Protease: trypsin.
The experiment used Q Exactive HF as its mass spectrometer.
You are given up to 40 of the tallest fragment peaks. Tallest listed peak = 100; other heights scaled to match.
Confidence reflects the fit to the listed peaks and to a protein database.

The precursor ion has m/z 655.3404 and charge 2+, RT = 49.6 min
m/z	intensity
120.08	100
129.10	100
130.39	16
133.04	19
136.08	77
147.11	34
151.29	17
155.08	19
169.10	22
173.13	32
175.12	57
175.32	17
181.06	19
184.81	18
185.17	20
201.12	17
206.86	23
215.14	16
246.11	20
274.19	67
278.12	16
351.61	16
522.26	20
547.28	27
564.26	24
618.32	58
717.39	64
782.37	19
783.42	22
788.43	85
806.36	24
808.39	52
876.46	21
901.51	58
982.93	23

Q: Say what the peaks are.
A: {"136.08": "imm. Y", "175.12": "y1+", "246.11": "b3+", "274.19": "y2+", "522.26": "b5+", "547.28": "y5+", "618.32": "y6+", "717.39": "y7+", "788.43": "y8+", "901.51": "y9+"}

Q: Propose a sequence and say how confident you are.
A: SGTYLAVAGTDVR
Conf.: near certain
Close rivals: -

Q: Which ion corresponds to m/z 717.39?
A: The ion observed at m/z 717.39 is y7+. It represents the last 7 residues (VAGTDVR), charge 1+.

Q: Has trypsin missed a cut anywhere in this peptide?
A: None were missed.

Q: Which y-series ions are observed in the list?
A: y1, y2, y5, y6, y7, y8 and y9.

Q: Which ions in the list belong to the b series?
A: b3 and b5.